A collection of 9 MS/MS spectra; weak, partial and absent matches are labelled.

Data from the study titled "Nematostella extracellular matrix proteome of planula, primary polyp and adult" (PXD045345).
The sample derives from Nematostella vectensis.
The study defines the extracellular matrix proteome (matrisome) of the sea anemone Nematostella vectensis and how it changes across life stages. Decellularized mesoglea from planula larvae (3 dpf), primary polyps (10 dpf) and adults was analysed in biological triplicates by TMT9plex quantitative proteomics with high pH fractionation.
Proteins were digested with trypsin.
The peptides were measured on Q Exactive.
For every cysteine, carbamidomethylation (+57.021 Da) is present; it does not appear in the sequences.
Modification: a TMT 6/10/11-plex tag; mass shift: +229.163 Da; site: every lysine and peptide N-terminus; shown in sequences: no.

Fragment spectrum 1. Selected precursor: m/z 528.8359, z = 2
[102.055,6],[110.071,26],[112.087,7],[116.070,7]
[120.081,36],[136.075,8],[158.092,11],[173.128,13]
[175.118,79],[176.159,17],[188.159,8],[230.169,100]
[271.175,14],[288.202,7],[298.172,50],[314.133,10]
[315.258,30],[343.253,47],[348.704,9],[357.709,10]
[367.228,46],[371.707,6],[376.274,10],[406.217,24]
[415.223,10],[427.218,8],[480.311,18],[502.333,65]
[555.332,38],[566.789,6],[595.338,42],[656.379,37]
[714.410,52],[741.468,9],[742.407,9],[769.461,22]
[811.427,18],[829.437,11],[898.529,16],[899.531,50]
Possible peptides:
- LPDTIIR [80%]
- something else [20%]
Assigned peaks:
[102.055,6] "none",[110.071,26] "none",[112.087,7] "imm. R-NH3",[116.070,7] "none"
[120.081,36] "none",[136.075,8] "none",[158.092,11] "y1-NH3",[173.128,13] "none"
[175.118,79] "y1",[176.159,17] "none",[188.159,8] "none",[230.169,100] "intact tag"
[271.175,14] "y2-NH3",[288.202,7] "y2",[298.172,50] "none",[314.133,10] "PDT internal"
[315.258,30] "a1",[343.253,47] "b1",[348.704,9] "y6-H2O 2+",[357.709,10] "y6 2+"
[367.228,46] "none",[371.707,6] "none",[376.274,10] "none",[406.217,24] "none"
[415.223,10] "none",[427.218,8] "PDTI internal",[480.311,18] "none",[502.333,65] "y4"
[555.332,38] "b3",[566.789,6] "none",[595.338,42] "none",[656.379,37] "b4"
[714.410,52] "y6",[741.468,9] "a5",[742.407,9] "none",[769.461,22] "b5"
[811.427,18] "none",[829.437,11] "none",[898.529,16] "none",[899.531,50] "none"

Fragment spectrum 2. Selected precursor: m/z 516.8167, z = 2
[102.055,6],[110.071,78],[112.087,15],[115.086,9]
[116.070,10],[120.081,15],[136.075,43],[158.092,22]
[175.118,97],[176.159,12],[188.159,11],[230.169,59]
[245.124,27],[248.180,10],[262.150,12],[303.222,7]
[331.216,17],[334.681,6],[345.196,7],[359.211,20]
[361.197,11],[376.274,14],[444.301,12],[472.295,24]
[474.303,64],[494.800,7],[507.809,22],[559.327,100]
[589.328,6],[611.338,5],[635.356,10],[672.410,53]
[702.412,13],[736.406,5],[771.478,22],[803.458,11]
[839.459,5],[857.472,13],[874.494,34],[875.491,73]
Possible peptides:
- TLDLVSR [85%]
- something else [15%]
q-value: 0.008
Assigned peaks:
[102.055,6] "none",[110.071,78] "none",[112.087,15] "imm. R-NH3",[115.086,9] "none"
[116.070,10] "none",[120.081,15] "none",[136.075,43] "none",[158.092,22] "y1-NH3"
[175.118,97] "y1",[176.159,12] "none",[188.159,11] "none",[230.169,59] "intact tag"
[245.124,27] "y2-NH3",[248.180,10] "none",[262.150,12] "y2",[303.222,7] "a1"
[331.216,17] "b1",[334.681,6] "none",[345.196,7] "none",[359.211,20] "none"
[361.197,11] "none",[376.274,14] "none",[444.301,12] "b2",[472.295,24] "none"
[474.303,64] "y4",[494.800,7] "none",[507.809,22] "prec-H2O 2+",[559.327,100] "b3"
[589.328,6] "y5",[611.338,5] "none",[635.356,10] "none",[672.410,53] "b4"
[702.412,13] "y6",[736.406,5] "none",[771.478,22] "b5",[803.458,11] "none"
[839.459,5] "none",[857.472,13] "none",[874.494,34] "none",[875.491,73] "none"

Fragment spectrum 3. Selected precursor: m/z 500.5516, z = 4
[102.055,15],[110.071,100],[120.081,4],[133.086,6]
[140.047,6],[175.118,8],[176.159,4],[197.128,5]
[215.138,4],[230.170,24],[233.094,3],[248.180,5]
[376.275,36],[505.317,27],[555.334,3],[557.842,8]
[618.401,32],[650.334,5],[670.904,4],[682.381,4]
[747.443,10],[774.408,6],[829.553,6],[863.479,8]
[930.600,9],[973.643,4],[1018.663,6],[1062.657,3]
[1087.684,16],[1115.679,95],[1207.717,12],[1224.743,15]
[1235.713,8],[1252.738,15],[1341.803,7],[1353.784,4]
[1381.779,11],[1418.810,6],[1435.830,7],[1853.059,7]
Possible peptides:
- KLETANHELEK [98%]
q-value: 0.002
From protein: Centrosomal protein POC5 (NEMVEDRAFT_v1g246342, A7SNC0)
Assigned peaks:
[102.055,15] "imm. E",[110.071,100] "imm. H",[120.081,4] "none",[133.086,6] "none"
[140.047,6] "none",[175.118,8] "none",[176.159,4] "none",[197.128,5] "none"
[215.138,4] "none",[230.170,24] "intact tag",[233.094,3] "none",[248.180,5] "none"
[376.275,36] "y1",[505.317,27] "y2",[555.334,3] "none",[557.842,8] "none"
[618.401,32] "y3",[650.334,5] "y9 2+",[670.904,4] "none",[682.381,4] "none"
[747.443,10] "y4",[774.408,6] "none",[829.553,6] "b3",[863.479,8] "none"
[930.600,9] "b4",[973.643,4] "none",[1018.663,6] "none",[1062.657,3] "none"
[1087.684,16] "a6",[1115.679,95] "b6",[1207.717,12] "none",[1224.743,15] "a7"
[1235.713,8] "b7-NH3",[1252.738,15] "b7",[1341.803,7] "none",[1353.784,4] "a8"
[1381.779,11] "b8",[1418.810,6] "none",[1435.830,7] "none",[1853.059,7] "none"

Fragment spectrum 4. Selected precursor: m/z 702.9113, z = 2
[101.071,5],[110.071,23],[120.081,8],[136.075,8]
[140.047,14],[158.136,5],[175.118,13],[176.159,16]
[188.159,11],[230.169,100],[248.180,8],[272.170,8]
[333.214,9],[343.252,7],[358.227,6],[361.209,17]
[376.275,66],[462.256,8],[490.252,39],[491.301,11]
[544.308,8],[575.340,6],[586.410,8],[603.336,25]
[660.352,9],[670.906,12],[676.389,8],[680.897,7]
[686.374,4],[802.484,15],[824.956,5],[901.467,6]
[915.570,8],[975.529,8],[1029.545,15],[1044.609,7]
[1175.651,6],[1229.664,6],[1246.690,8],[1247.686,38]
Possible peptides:
- MELTPIDK [80%]
- something else [20%]
Assigned peaks:
[101.071,5] "none",[110.071,23] "none",[120.081,8] "none",[136.075,8] "none"
[140.047,14] "none",[158.136,5] "none",[175.118,13] "none",[176.159,16] "none"
[188.159,11] "none",[230.169,100] "intact tag",[248.180,8] "none",[272.170,8] "none"
[333.214,9] "a1",[343.252,7] "none",[358.227,6] "none",[361.209,17] "b1"
[376.275,66] "y1",[462.256,8] "a2",[490.252,39] "b2",[491.301,11] "y2"
[544.308,8] "none",[575.340,6] "a3",[586.410,8] "none",[603.336,25] "b3"
[660.352,9] "none",[670.906,12] "none",[676.389,8] "none",[680.897,7] "none"
[686.374,4] "b4-H2O",[802.484,15] "y5",[824.956,5] "none",[901.467,6] "none"
[915.570,8] "y6",[975.529,8] "none",[1029.545,15] "b7",[1044.609,7] "y7"
[1175.651,6] "none",[1229.664,6] "none",[1246.690,8] "none",[1247.686,38] "none"

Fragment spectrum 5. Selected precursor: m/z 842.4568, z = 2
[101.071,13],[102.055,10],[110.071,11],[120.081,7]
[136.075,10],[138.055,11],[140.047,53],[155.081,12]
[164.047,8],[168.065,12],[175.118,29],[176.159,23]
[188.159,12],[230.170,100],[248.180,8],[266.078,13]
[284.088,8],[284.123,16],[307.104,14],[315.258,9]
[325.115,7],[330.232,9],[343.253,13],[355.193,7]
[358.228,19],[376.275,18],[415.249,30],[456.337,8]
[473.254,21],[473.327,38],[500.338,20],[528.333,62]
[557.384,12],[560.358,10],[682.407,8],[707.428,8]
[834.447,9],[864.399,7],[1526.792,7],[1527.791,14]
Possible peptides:
- QDGYNGIFSPK [95%]
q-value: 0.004
From protein: poly(A)-specific ribonuclease (NEMVEDRAFT_v1g195293, A7T131)
Assigned peaks:
[101.071,13] "imm. Q",[102.055,10] "none",[110.071,11] "none",[120.081,7] "imm. F"
[136.075,10] "imm. Y",[138.055,11] "none",[140.047,53] "none",[155.081,12] "none"
[164.047,8] "none",[168.065,12] "none",[175.118,29] "none",[176.159,23] "none"
[188.159,12] "none",[230.170,100] "intact tag",[248.180,8] "none",[266.078,13] "none"
[284.088,8] "none",[284.123,16] "none",[307.104,14] "none",[315.258,9] "none"
[325.115,7] "none",[330.232,9] "a1",[343.253,13] "none",[355.193,7] "none"
[358.228,19] "b1",[376.275,18] "y1",[415.249,30] "none",[456.337,8] "none"
[473.254,21] "b2",[473.327,38] "y2",[500.338,20] "none",[528.333,62] "none"
[557.384,12] "none",[560.358,10] "y3",[682.407,8] "none",[707.428,8] "y4"
[834.447,9] "none",[864.399,7] "b6",[1526.792,7] "none",[1527.791,14] "none"

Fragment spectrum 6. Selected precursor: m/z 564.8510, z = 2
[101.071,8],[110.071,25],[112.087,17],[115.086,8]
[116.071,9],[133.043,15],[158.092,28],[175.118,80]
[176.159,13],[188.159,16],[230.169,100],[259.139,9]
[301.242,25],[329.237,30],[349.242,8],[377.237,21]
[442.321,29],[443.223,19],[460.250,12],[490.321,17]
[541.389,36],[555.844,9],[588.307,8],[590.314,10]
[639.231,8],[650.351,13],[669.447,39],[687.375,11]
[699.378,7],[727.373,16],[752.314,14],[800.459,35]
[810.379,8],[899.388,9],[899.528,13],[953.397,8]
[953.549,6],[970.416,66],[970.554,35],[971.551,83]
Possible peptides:
- VLVQPSTR [85%]
- something else [15%]
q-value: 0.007
Assigned peaks:
[101.071,8] "imm. Q",[110.071,25] "none",[112.087,17] "imm. R-NH3",[115.086,8] "none"
[116.071,9] "none",[133.043,15] "none",[158.092,28] "y1-NH3",[175.118,80] "y1"
[176.159,13] "none",[188.159,16] "none",[230.169,100] "intact tag",[259.139,9] "y2-NH3"
[301.242,25] "a1",[329.237,30] "b1",[349.242,8] "none",[377.237,21] "none"
[442.321,29] "b2",[443.223,19] "y4-NH3",[460.250,12] "y4",[490.321,17] "none"
[541.389,36] "b3",[555.844,9] "prec-H2O 2+",[588.307,8] "y5",[590.314,10] "none"
[639.231,8] "none",[650.351,13] "none",[669.447,39] "b4",[687.375,11] "y6"
[699.378,7] "none",[727.373,16] "none",[752.314,14] "none",[800.459,35] "y7"
[810.379,8] "none",[899.388,9] "none",[899.528,13] "none",[953.397,8] "none"
[953.549,6] "none",[970.416,66] "none",[970.554,35] "none",[971.551,83] "none"

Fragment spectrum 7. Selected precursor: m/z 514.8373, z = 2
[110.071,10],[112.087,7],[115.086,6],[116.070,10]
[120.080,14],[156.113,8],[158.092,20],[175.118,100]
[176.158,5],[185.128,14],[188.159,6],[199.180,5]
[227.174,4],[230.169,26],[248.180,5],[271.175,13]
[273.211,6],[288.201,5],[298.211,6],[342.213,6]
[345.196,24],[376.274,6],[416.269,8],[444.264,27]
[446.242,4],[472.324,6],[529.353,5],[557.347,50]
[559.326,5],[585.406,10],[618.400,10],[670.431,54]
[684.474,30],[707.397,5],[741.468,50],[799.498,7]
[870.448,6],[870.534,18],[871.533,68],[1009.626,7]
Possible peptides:
- DVILAIR [90%]
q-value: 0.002
From protein: Alternative oxidase (NEMVEDRAFT_v1g203646, A7RXL2)
Assigned peaks:
[110.071,10] "none",[112.087,7] "imm. R-NH3",[115.086,6] "none",[116.070,10] "none"
[120.080,14] "none",[156.113,8] "none",[158.092,20] "y1-NH3",[175.118,100] "y1"
[176.158,5] "none",[185.128,14] "LA internal",[188.159,6] "none",[199.180,5] "IL-CO internal"
[227.174,4] "IL internal",[230.169,26] "intact tag",[248.180,5] "none",[271.175,13] "y2-NH3"
[273.211,6] "none",[288.201,5] "y2",[298.211,6] "ILA internal",[342.213,6] "y3-NH3"
[345.196,24] "b1",[376.274,6] "none",[416.269,8] "a2",[444.264,27] "b2"
[446.242,4] "none",[472.324,6] "y4",[529.353,5] "a3",[557.347,50] "b3"
[559.326,5] "none",[585.406,10] "y5",[618.400,10] "none",[670.431,54] "b4"
[684.474,30] "y6",[707.397,5] "none",[741.468,50] "b5",[799.498,7] "none"
[870.448,6] "none",[870.534,18] "none",[871.533,68] "none",[1009.626,7] "none"

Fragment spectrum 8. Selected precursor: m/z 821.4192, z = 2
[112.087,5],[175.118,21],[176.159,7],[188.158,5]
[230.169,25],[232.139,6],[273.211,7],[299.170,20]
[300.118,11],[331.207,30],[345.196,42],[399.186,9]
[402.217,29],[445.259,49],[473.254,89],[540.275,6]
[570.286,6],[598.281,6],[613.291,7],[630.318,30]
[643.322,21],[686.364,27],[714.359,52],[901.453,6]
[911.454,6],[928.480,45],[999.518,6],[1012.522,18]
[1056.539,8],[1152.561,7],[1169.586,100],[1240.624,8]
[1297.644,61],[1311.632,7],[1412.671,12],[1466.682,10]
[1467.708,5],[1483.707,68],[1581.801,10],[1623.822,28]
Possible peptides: unknown

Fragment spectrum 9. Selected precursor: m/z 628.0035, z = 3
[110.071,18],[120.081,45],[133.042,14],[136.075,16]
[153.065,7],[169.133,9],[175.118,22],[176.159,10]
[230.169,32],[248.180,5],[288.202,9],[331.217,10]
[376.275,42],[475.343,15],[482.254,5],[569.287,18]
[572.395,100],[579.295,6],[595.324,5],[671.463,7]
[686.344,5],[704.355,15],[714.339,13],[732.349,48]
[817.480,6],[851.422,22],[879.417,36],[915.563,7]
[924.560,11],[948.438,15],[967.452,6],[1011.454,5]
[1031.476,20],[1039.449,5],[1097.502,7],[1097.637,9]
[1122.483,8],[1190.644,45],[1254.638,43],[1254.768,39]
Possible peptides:
- HDSYFCTAVPVK [99%]
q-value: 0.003
From protein: peptidylglycine monooxygenase (NEMVEDRAFT_v1g172604, A7SNT2)
Assigned peaks:
[110.071,18] "imm. H",[120.081,45] "imm. F",[133.042,14] "imm. C(cam)",[136.075,16] "imm. Y"
[153.065,7] "none",[169.133,9] "none",[175.118,22] "none",[176.159,10] "none"
[230.169,32] "intact tag",[248.180,5] "none",[288.202,9] "none",[331.217,10] "none"
[376.275,42] "y1",[475.343,15] "y2",[482.254,5] "b2",[569.287,18] "b3"
[572.395,100] "y3",[579.295,6] "none",[595.324,5] "none",[671.463,7] "y4"
[686.344,5] "none",[704.355,15] "a4",[714.339,13] "b4-H2O",[732.349,48] "b4"
[817.480,6] "none",[851.422,22] "a5",[879.417,36] "b5",[915.563,7] "none"
[924.560,11] "none",[948.438,15] "none",[967.452,6] "none",[1011.454,5] "a6"
[1031.476,20] "none",[1039.449,5] "b6",[1097.502,7] "none",[1097.637,9] "none"
[1122.483,8] "b7-H2O",[1190.644,45] "none",[1254.638,43] "none",[1254.768,39] "none"